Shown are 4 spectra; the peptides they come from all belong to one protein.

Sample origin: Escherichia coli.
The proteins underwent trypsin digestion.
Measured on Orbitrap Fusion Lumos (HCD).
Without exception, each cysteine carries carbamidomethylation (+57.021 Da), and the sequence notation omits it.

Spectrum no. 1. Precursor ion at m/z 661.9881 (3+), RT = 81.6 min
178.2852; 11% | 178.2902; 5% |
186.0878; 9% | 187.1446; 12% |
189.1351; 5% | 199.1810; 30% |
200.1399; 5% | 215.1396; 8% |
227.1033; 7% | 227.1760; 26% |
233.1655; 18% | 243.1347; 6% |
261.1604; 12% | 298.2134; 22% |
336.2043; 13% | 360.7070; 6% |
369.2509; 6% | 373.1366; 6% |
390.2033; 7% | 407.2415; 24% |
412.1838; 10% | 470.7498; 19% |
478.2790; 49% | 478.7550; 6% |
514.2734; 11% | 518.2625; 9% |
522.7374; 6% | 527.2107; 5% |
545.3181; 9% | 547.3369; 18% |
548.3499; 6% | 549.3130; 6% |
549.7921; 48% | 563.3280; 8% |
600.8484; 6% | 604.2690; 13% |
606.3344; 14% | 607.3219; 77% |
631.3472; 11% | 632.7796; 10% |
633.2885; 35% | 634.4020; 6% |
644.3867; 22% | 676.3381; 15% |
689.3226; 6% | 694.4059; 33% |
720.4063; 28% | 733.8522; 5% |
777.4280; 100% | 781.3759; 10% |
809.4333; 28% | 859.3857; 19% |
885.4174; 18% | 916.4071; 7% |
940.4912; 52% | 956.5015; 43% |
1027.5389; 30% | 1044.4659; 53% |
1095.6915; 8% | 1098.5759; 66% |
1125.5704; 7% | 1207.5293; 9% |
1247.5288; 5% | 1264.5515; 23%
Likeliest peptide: FIEQDPEGQYGLEAAFR[+14.0157]
P(correct): 90%
Fragment ions: 189.1351 -> y1+ | 336.2043 -> y2+ | 407.2415 -> y3+ | 478.2790 -> y4+ | 607.3219 -> y5+ | 720.4063 -> y6+ | 360.7070 -> y6++ | 777.4280 -> y7+ | 940.4912 -> y8+ | 470.7498 -> y8++ | 1125.5704 -> y10+ | 676.3381 -> y12++ | 733.8522 -> y13++ | 261.1604 -> b2+ | 390.2033 -> b3+ | 518.2625 -> b4+ | 633.2885 -> b5+ | 859.3857 -> b7+ | 916.4071 -> b8+ | 1044.4659 -> b9+ | 1207.5293 -> b10+ | 1264.5515 -> b11+ | 1247.5288 -> b11-NH3+ | 233.1655 -> a2+ | 186.0878 -> int(GQ) | 215.1396 -> int(IE-CO) | 227.1033 -> int(PE) | 243.1347 -> int(IE) | 373.1366 -> int(EQD) | 412.1838 -> int(PEGQ)

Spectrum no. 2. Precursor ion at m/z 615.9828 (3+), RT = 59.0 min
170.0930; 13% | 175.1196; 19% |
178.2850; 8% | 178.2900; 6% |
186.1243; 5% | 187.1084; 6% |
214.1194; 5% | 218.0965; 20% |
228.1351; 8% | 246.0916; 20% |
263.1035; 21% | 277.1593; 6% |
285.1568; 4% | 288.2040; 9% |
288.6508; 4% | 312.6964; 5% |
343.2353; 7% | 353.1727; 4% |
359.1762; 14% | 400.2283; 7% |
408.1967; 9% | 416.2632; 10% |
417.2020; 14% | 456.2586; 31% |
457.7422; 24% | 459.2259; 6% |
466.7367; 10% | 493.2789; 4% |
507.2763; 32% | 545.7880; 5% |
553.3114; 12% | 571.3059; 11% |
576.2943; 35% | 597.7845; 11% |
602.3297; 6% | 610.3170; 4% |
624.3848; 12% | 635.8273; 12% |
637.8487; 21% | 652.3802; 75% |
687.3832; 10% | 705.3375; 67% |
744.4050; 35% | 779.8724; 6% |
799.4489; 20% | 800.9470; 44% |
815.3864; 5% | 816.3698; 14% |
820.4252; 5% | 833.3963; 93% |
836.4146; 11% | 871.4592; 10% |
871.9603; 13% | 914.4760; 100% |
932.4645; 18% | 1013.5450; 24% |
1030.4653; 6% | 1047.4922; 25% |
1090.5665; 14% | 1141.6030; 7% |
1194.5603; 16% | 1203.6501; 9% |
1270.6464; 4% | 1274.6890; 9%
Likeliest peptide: RLGEPVFDVQECQIR
P(correct): 99%
Fragment ions: 175.1196 -> y1+ | 288.2040 -> y2+ | 416.2632 -> y3+ | 576.2943 -> y4+ | 288.6508 -> y4++ | 705.3375 -> y5+ | 353.1727 -> y5++ | 833.3963 -> y6+ | 417.2020 -> y6++ | 932.4645 -> y7+ | 466.7367 -> y7++ | 1047.4922 -> y8+ | 1194.5603 -> y9+ | 597.7845 -> y9++ | 456.2586 -> b4+ | 553.3114 -> b5+ | 277.1593 -> b5++ | 652.3802 -> b6+ | 799.4489 -> b7+ | 400.2283 -> b7++ | 914.4760 -> b8+ | 457.7422 -> b8++ | 1013.5450 -> b9+ | 507.2763 -> b9++ | 1141.6030 -> b10+ | 571.3059 -> b10++ | 1270.6464 -> b11+ | 635.8273 -> b11++ | 779.8724 -> b13++ | 836.4146 -> b14++ | 815.3864 -> y6-H2O+ | 816.3698 -> y6-NH3+ | 408.1967 -> y6-H2O++ | 1030.4653 -> y8-NH3+ | 624.3848 -> a6+ | 228.1351 -> int(VQ) | 263.1035 -> int(FD) | 459.2259 -> int(PVFD)

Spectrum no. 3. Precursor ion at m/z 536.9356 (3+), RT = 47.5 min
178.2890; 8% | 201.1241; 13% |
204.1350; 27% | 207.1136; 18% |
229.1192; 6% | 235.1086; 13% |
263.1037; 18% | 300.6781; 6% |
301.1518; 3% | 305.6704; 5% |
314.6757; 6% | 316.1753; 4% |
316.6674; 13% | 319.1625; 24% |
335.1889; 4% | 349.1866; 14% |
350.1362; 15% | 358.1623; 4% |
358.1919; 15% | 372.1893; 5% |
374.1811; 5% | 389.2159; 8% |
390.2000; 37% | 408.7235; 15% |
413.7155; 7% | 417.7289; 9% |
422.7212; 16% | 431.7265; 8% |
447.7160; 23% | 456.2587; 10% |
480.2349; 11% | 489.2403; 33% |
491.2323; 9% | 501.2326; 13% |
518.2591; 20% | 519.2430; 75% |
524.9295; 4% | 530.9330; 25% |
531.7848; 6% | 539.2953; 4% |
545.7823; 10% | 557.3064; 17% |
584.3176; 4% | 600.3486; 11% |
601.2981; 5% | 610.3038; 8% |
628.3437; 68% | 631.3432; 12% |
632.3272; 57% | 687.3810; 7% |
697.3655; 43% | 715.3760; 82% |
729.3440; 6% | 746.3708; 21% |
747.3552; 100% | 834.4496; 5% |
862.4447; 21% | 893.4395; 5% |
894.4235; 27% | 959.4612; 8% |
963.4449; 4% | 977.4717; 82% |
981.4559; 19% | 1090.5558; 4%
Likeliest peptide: LRGETASFDIEAN[+0.9840]GK
P(correct): 99%
Fragment ions: 204.1350 -> y2+ | 319.1625 -> y3+ | 390.2000 -> y4+ | 519.2430 -> y5+ | 632.3272 -> y6+ | 316.6674 -> y6++ | 747.3552 -> y7+ | 374.1811 -> y7++ | 894.4235 -> y8+ | 447.7160 -> y8++ | 981.4559 -> y9+ | 491.2323 -> y9++ | 456.2587 -> b4+ | 557.3064 -> b5+ | 628.3437 -> b6+ | 314.6757 -> b6++ | 715.3760 -> b7+ | 358.1919 -> b7++ | 862.4447 -> b8+ | 431.7265 -> b8++ | 977.4717 -> b9+ | 489.2403 -> b9++ | 1090.5558 -> b10+ | 545.7823 -> b10++ | 610.3038 -> b11++ | 301.1518 -> y3-H2O+ | 372.1893 -> y4-H2O+ | 501.2326 -> y5-H2O+ | 729.3440 -> y7-H2O+ | 963.4449 -> y9-H2O+ | 539.2953 -> b5-H2O+ | 305.6704 -> b6-H2O++ | 697.3655 -> b7-H2O+ | 349.1866 -> b7-H2O++ | 422.7212 -> b8-H2O++ | 959.4612 -> b9-H2O+ | 480.2349 -> b9-H2O++ | 601.2981 -> b11-H2O++ | 600.3486 -> a6+ | 687.3810 -> a7+ | 834.4496 -> a8+ | 530.9330 -> precursor-H2O+++ | 201.1241 -> int(DI-CO) | 207.1136 -> int(SF-CO) | 229.1192 -> int(DI) | 235.1086 -> int(SF) | 263.1037 -> int(FD) | 350.1362 -> int(SFD) | 358.1623 -> int(DIE)

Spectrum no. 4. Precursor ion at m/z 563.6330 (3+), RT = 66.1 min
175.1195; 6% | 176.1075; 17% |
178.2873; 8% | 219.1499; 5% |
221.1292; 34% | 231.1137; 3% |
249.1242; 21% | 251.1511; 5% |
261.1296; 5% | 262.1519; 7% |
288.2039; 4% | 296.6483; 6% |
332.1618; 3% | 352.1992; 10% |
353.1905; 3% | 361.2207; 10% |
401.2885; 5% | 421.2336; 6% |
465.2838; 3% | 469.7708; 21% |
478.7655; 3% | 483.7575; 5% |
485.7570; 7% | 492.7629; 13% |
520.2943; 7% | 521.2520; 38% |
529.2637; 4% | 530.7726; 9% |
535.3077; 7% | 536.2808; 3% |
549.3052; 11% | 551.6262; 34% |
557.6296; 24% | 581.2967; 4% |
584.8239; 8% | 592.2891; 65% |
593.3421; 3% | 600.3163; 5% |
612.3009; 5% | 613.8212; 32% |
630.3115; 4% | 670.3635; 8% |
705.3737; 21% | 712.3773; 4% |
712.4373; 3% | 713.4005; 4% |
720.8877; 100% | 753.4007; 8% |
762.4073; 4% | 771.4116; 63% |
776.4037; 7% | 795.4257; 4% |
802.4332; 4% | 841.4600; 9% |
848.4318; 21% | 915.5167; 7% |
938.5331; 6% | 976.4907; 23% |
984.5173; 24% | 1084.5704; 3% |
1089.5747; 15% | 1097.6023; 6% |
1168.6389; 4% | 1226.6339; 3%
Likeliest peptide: FTTIHIQE[+14.0157]LACVSR
P(correct): 90%
Fragment ions: 175.1195 -> y1+ | 262.1519 -> y2+ | 361.2207 -> y3+ | 521.2520 -> y4+ | 261.1296 -> y4++ | 592.2891 -> y5+ | 296.6483 -> y5++ | 705.3737 -> y6+ | 353.1905 -> y6++ | 848.4318 -> y7+ | 976.4907 -> y8+ | 1089.5747 -> y9+ | 1226.6339 -> y10+ | 613.8212 -> y10++ | 670.3635 -> y11++ | 720.8877 -> y12++ | 771.4116 -> y13++ | 249.1242 -> b2+ | 600.3163 -> b5+ | 713.4005 -> b6+ | 841.4600 -> b7+ | 421.2336 -> b7++ | 984.5173 -> b8+ | 492.7629 -> b8++ | 1097.6023 -> b9+ | 549.3052 -> b9++ | 1168.6389 -> b10+ | 584.8239 -> b10++ | 536.2808 -> y9-H2O++ | 712.3773 -> y12-NH3++ | 762.4073 -> y13-H2O++ | 231.1137 -> b2-H2O+ | 332.1618 -> b3-H2O+ | 483.7575 -> b8-H2O++ | 221.1292 -> a2+ | 557.6296 -> precursor-H2O+++ | 251.1511 -> int(IH) | 352.1992 -> int(TIH) | 465.2838 -> int(TIHI)

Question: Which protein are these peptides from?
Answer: DNA-directed RNA polymerase subunit beta (rpoB, P0A8V4).

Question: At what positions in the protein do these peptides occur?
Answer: FIEQDPEGQYGLEAAFR (38-54), RLGEPVFDVQECQIR (74-88), LRGETASFDIEANGK (246-260), FTTIHIQELACVSR (828-841).

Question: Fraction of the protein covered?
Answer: Residues covered: 61; residues in the protein: 1342; coverage: 5%.